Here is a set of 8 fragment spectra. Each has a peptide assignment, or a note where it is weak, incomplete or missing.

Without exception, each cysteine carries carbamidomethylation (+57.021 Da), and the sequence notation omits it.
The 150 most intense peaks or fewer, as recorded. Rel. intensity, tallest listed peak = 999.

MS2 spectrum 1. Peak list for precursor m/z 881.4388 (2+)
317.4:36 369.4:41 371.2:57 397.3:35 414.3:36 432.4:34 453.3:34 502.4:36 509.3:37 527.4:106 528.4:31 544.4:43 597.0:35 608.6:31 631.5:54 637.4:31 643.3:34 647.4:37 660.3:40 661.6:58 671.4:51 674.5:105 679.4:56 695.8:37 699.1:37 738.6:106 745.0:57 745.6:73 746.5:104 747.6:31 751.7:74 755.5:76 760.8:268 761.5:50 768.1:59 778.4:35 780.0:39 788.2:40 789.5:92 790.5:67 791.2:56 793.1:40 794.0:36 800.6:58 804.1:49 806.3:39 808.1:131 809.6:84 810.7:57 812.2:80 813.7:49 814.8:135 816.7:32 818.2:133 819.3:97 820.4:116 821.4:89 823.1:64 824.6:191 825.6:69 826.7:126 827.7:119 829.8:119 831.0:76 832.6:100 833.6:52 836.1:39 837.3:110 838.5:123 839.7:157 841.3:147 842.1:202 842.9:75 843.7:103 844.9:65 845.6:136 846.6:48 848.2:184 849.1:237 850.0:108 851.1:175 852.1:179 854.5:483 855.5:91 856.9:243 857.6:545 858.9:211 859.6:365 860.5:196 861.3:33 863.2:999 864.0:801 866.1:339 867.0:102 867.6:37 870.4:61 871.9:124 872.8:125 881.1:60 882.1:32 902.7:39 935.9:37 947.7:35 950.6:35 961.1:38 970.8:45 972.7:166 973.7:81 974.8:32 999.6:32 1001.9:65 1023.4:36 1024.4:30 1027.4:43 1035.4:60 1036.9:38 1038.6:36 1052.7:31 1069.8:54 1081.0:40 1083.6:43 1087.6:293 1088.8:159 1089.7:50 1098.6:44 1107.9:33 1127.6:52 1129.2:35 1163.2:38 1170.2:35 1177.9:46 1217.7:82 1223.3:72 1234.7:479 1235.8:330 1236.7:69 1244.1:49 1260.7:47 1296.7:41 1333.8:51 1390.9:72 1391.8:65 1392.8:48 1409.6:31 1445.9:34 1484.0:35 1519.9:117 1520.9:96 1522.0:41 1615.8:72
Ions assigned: y3 +GIK 317.4; y5 +AN 502.4; y6 +E 631.5; y7 +N[+0.9840] 746.5; y11 1235.8; b3 +IQE 371.2; b5 +GV 527.4; b6 +F 674.5; b7 +D 789.5; b8 +I 902.7; b11 +NN[+0.9840]E 1260.7; b13 +AN 1445.9; b15 +GI 1615.8; y11-H2O 1217.7; b5-H2O 509.3; b9-NH3 999.6; precursor-H2O^2+ 872.8; b5 isotope 528.4; y7 isotope 747.6; y11 isotope 1236.7
Suggested sequence: IQEGVFDINN[+0.9840]EANGIK [very low, 25%]; else IQ[+0.9840]EGVFDINNEANGIK [very low, 20%]; else IQEGVFDIN[+0.9840]NEANGIK [very low, 15%]; else IQEGVFDINNEANGIK as its M+1 isotope [very low, 15%]

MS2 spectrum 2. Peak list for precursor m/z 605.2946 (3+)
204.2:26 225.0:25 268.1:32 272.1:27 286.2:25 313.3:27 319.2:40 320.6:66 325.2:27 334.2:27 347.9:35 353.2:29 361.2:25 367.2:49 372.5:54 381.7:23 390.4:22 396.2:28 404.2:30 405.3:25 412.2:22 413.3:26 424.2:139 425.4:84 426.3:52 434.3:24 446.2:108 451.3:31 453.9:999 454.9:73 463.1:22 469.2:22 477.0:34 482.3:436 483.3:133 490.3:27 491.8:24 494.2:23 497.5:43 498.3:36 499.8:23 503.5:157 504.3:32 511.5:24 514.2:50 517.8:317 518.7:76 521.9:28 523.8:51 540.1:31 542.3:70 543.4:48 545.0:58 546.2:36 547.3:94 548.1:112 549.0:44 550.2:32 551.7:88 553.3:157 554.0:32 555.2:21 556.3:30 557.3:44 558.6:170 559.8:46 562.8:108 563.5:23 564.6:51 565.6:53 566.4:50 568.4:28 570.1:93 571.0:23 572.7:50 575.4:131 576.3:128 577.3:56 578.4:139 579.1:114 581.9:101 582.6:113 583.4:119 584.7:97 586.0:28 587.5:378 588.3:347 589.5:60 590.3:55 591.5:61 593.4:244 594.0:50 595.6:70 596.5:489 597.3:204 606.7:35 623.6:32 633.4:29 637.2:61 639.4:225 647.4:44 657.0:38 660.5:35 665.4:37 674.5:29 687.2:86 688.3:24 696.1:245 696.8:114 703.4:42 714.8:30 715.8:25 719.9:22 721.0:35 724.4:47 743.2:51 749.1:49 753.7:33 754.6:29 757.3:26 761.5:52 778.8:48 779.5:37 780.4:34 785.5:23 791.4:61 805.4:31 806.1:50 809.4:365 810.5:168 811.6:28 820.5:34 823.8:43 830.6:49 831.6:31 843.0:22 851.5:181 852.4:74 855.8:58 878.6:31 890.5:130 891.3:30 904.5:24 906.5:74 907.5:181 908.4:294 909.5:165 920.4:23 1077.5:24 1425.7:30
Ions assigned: -
Suggested sequence: no reliable match

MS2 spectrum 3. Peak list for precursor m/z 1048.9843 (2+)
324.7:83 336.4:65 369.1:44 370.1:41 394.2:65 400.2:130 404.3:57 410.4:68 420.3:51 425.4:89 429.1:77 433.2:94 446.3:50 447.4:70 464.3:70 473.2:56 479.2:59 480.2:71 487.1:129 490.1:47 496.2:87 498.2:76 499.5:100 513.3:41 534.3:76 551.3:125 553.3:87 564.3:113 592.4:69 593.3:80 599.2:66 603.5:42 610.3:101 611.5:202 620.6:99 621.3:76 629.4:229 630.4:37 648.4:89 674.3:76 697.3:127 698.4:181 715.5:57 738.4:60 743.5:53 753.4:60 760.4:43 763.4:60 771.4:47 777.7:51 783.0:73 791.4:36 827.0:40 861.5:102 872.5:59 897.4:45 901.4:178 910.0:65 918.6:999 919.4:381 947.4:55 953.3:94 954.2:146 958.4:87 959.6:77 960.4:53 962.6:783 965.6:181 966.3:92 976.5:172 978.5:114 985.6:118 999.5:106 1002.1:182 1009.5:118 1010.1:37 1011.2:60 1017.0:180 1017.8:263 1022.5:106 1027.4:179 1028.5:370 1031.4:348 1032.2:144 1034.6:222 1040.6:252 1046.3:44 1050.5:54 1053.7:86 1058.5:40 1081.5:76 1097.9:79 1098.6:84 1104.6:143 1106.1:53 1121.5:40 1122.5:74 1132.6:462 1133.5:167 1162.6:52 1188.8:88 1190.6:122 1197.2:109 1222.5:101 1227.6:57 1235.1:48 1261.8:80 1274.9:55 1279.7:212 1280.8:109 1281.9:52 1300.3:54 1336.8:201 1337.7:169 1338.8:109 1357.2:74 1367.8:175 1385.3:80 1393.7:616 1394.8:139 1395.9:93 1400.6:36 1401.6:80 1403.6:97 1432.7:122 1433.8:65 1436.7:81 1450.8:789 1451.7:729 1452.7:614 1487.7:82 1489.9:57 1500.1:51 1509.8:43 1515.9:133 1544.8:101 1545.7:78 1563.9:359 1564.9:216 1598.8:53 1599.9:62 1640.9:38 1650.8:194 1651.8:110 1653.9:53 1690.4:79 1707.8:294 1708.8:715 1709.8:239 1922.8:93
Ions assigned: y4 496.2; y5 +G 553.3; y6 +G 610.3; y7 +S 697.3; y9 +GF 901.4; y10 +G 958.4; y12 +SS 1132.6; y13 +F 1279.7; y14 +G 1336.8; y15 +G 1393.7; y16 +G 1450.8; y17 +I 1563.9; y18 +S 1650.8; y19 +G 1707.8; b5 447.4; b6 +S 534.3; b11 965.6; b17 1487.7; b18 +G 1544.8; y6-H2O 592.4; y11-NH3 1028.5; y16-H2O 1432.7; b7-H2O 629.4; b9-H2O 743.5; b12-H2O 1034.6; b13-NH3 1122.5; y20^2+ or b21^2+ 918.6; y12 isotope 1133.5; y13 isotope 1280.8; y14 isotope 1337.7; y15 isotope 1394.8; y16-H2O isotope 1433.8; y16 isotope 1451.7; b18 isotope 1545.7; y17 isotope 1564.9; y18 isotope 1651.8
Suggested sequence: SSSKGSIGGGFSSGGFSGGSFSR [low, 50%]; else SSSKGSLGGGFSSGGFSGGSFSR [low, 50%]

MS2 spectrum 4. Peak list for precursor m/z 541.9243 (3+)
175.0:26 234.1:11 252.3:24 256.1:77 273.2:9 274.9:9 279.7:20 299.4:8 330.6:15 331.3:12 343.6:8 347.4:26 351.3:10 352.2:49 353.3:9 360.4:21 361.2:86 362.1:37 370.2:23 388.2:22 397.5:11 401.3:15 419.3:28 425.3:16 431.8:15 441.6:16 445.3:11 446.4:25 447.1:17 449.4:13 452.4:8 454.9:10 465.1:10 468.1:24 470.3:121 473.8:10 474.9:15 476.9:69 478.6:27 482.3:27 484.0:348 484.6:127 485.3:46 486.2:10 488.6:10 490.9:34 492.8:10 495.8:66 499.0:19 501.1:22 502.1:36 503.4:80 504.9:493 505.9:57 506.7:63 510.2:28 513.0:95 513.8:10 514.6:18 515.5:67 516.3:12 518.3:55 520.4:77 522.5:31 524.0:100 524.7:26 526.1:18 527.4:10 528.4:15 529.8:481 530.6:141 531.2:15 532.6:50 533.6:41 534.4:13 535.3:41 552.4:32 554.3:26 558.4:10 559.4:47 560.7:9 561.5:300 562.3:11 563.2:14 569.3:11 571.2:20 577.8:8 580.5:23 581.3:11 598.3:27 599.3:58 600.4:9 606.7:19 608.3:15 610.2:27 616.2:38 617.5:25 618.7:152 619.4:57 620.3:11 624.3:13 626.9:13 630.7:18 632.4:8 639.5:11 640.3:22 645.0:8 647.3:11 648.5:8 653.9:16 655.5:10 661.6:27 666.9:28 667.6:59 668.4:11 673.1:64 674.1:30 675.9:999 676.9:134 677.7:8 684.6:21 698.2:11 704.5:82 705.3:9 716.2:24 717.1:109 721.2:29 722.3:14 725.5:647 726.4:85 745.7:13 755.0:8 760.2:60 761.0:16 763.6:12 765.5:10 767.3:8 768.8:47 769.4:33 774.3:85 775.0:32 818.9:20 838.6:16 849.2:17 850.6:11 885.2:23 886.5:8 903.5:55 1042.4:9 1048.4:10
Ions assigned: y1 +R 175.0; y4 +GGV 388.2; y6 +GG 502.1; y7 +G 559.4; y8 +G 616.2; b6 552.4; b11^2+ 419.3; b14^2+ +GGG 504.9; b16^2+ +GG 561.5; b18^2+ +GG 618.7; b20^2+ +GG 675.9; b21^2+ +V 725.5; b21-NH3^2+ 717.1
Suggested sequence: KDPPGGGGGGGGGGGGGGGGVR [fairly high, 85%]
Modifications: none
Monoisotopic mass: 1622.7509 Da

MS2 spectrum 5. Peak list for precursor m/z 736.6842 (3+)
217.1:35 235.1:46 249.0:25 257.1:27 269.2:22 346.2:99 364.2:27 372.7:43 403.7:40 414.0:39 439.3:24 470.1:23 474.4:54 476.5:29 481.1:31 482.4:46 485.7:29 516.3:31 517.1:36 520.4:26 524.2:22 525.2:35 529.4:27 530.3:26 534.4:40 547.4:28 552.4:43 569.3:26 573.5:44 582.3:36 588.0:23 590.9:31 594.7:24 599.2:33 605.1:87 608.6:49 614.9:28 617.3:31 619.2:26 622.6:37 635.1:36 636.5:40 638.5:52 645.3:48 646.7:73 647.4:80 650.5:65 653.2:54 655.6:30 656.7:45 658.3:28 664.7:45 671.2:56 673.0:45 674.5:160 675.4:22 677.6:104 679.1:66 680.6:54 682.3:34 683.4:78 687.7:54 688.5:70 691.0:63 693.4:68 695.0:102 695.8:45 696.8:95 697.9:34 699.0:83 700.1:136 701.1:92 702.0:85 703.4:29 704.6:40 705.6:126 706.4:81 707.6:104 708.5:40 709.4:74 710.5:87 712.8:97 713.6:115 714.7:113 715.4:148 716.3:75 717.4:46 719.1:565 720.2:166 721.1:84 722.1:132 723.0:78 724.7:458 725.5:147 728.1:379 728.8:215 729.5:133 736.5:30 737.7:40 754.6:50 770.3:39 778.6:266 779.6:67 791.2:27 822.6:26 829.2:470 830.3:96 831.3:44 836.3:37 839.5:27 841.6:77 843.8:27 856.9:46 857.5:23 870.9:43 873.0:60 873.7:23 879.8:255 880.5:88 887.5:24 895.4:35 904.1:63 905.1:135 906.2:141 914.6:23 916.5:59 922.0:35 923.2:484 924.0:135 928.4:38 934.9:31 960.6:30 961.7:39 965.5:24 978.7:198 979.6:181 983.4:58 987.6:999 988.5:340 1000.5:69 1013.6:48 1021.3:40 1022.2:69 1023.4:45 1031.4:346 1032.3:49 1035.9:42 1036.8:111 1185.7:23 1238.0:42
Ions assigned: -
Suggested sequence: not identified

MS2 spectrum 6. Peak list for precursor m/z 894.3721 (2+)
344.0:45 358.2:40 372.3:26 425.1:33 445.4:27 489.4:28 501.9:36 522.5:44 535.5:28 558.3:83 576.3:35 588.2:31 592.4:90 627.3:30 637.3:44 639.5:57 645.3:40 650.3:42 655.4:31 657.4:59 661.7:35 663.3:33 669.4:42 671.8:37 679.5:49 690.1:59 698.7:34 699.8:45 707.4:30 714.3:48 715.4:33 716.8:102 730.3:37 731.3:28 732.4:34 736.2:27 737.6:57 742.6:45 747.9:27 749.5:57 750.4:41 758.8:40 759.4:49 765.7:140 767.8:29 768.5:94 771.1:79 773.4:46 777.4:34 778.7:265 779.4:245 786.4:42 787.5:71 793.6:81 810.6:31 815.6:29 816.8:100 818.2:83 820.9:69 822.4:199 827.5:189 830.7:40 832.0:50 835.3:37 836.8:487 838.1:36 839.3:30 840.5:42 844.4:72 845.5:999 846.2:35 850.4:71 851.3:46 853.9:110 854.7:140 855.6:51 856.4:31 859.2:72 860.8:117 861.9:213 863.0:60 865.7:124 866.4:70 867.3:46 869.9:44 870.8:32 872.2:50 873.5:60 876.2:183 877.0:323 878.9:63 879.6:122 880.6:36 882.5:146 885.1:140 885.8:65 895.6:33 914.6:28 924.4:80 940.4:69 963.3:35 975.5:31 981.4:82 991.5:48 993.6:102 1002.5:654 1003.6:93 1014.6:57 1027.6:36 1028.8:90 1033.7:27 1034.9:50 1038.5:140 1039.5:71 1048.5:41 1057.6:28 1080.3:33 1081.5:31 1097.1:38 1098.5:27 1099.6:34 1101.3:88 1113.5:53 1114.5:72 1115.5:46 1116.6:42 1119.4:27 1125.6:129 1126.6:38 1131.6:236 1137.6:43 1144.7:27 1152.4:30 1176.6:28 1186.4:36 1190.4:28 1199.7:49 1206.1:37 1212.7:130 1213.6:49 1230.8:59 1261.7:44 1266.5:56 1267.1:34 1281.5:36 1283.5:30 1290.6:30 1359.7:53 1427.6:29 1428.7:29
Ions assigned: y7 777.4; y8 +F 924.4; y9 +G 981.4; y10 +G 1038.5; y11 +S 1125.6; y12 +S 1212.7; y13 +F 1359.7; y17^2+ 822.4; b5 372.3; y6-H2O 592.4; y7-H3PO4 679.5; y11-H3PO4 1027.6; y13-H3PO4 1261.7; b7-H2O 558.3; b12-H2O 993.6; b14-H3PO4 1137.6; precursor-H3PO4^2+ 845.5; y10 isotope 1039.5; y11 isotope 1126.6; y12 isotope 1213.6
Suggested sequence: GSIGGGFSSGGFS[+79.9663]GGSFSR [very low, 35%]; else GSIGGGFSSGGFSGGS[+79.9663]FSR [very low, 20%]; else GSIGGGFSSGGFSGGSFS[+79.9663]R [very low, 20%]; else GSLGGGFSSGGFSGGSFS[+79.9663]R [very low, 20%]

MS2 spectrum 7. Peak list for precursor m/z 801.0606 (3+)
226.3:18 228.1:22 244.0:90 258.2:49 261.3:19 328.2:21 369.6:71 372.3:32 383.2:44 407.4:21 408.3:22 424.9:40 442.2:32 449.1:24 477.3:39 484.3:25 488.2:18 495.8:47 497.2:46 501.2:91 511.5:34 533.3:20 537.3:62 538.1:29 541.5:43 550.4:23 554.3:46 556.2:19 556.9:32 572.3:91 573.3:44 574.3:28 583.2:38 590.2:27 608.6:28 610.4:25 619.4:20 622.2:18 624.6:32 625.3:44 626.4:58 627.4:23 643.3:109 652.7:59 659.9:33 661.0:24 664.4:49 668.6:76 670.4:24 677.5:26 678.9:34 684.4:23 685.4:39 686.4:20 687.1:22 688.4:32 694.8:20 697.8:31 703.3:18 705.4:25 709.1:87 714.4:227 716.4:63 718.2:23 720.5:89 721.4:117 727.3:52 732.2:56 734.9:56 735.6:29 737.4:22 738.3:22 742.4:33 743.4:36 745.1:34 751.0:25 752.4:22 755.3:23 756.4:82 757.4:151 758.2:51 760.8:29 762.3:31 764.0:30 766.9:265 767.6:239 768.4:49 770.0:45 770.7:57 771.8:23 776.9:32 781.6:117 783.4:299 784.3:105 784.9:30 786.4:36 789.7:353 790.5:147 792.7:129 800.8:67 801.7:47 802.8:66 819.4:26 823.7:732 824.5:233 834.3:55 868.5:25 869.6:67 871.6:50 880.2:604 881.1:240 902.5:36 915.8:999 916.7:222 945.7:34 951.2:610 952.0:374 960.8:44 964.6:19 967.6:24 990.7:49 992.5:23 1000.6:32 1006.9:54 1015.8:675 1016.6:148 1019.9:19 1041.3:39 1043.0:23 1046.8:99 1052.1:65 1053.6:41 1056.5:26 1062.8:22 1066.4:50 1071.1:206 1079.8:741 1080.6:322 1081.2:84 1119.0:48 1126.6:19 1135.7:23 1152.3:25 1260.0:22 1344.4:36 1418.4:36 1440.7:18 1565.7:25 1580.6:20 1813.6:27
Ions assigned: y3 +R[+14.0157]CK 477.3; y4 +L 590.2; y5 +D 705.4; y10^2+ 610.4; y11^2+ +V 659.9; y12^2+ +V 709.1; y13^2+ +D 766.9; y14^2+ +L 823.7; y15^2+ +L 880.2; y16^2+ +A 915.8; y17^2+ +A 951.2; y18^2+ +E 1015.8; y19^2+ +Q 1079.8; y19^3+ 720.5; b2 +DQ 244.0; b3 +Q 372.3; b4 +E 501.2; b6 +AA 643.3; b7 +L 756.4; b5-H2O 554.3; b6-H2O 625.3; b5 or y4-H2O 572.3; y19-H2O^3+ or y19-NH3^3+ 714.4
Suggested sequence: DQQEAALLDVVNDGVEDLR[+14.0157]CK [medium, 80%]

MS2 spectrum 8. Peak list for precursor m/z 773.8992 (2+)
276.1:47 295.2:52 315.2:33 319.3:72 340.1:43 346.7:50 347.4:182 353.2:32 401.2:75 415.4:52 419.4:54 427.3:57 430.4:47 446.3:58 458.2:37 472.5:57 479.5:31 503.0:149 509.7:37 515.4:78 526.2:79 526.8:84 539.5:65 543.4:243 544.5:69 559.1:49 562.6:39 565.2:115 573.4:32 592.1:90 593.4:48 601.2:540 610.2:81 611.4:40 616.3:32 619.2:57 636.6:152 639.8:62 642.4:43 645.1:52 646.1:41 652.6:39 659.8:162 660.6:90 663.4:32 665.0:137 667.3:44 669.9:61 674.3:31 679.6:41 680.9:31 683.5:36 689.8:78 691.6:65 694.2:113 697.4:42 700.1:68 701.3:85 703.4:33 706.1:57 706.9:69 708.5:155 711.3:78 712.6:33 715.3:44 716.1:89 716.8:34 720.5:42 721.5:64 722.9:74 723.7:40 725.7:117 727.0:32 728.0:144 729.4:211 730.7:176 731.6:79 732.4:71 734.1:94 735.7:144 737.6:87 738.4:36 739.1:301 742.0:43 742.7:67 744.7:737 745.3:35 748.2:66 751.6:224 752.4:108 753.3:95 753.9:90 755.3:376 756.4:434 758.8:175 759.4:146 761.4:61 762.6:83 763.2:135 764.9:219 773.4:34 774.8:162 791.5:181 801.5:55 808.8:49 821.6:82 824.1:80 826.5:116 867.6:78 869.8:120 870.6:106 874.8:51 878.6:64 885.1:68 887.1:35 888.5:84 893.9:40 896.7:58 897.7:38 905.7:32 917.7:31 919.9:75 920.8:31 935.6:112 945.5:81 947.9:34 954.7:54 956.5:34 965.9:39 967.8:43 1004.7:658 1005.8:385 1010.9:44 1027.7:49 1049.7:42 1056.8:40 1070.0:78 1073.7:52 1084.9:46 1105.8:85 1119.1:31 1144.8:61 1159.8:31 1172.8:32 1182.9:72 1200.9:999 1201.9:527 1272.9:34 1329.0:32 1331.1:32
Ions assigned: y4 593.4; y5 +Q 721.5; y8 +PSV 1004.7; y8^2+ 503.0; y10 +PV 1200.9; y10^2+ 601.2; y11^2+ +A 636.6; y12^2+ +G 665.0; b4 347.4; b6 +PV 543.4; b9 +PSV 826.5; b10 +Q 954.7; b11 +W[+31.9898] 1172.8; a4 319.3; precursor-H2O^2+ 764.9; b6 isotope 544.5; y8 isotope 1005.8; y10 isotope 1201.9
Suggested sequence: AFGAPVPSVQW[+31.9898]LDK [very low, 30%]

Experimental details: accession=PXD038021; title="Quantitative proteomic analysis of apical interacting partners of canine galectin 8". The sample originates from Canis lupus familiaris. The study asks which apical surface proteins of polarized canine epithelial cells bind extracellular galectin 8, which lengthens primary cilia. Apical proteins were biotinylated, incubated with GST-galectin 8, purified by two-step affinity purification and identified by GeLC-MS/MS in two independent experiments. Apical surface biotinylation, GST-galectin 8 incubation, two-step affinity purification, SDS-PAGE with silver stain, band excision, in-gel tryptic digestion, LC-MS/MS on LTQ-Orbitrap Elite. The peptides come from proteins digested with trypsin. Which instrument and fragmentation? LTQ Orbitrap Elite and CID. Fragment m/z values are accurate only to about 0.5.